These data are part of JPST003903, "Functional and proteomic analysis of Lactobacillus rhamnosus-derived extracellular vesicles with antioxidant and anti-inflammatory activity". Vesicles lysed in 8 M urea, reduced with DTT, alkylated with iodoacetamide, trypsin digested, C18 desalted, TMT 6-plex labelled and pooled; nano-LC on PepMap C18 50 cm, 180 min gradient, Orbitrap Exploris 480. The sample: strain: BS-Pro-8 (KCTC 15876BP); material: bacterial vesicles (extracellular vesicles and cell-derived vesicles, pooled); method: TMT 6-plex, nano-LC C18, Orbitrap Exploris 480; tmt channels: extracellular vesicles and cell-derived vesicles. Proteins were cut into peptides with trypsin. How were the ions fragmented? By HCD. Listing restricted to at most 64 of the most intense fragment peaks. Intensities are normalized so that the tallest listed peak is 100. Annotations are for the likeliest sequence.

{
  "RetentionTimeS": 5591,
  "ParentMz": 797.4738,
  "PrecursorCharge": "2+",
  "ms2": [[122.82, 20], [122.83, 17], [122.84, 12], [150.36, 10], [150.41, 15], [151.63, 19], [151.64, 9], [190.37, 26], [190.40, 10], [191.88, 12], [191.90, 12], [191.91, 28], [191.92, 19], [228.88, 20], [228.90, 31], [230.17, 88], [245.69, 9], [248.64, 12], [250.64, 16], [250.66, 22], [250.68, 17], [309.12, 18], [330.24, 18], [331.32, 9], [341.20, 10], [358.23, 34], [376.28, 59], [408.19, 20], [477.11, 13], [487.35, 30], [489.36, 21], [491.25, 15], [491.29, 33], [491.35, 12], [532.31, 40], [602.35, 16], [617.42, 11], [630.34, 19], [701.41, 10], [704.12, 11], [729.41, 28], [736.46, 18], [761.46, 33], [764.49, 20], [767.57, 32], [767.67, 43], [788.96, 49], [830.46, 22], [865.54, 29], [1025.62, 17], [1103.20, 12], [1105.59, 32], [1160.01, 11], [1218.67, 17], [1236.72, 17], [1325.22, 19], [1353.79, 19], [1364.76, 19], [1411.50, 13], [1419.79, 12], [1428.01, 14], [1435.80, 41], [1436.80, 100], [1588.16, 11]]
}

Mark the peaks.
y1 +K(tmt) (376.28), y2 +L (489.36), y3 +Q (617.42), y4 +F (764.49), y5 +T (865.54), y9 (1236.72), b1 +(tmt)-Q (358.23), b4 +GNT (630.34), b5 +V (729.41), b6 +T (830.46), b8 +FQ (1105.59), b9 +L (1218.67), a1 (330.24), a4 (602.35), precursor-NH3^2+ (788.96), whole tag (230.17)

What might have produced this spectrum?
  (tmt)-QGNTVTFQLK(tmt) (confidence 99%)

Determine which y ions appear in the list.
y1, y2, y3, y4, y5 and y9.

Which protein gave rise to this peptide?
RNA-binding protein KhpB (khpB, A0A179Y7E1), residues 134 to 143.

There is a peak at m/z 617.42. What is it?
m/z 617.42 is labelled y3, which refers to the last 3 residues (QLK), charge 1+.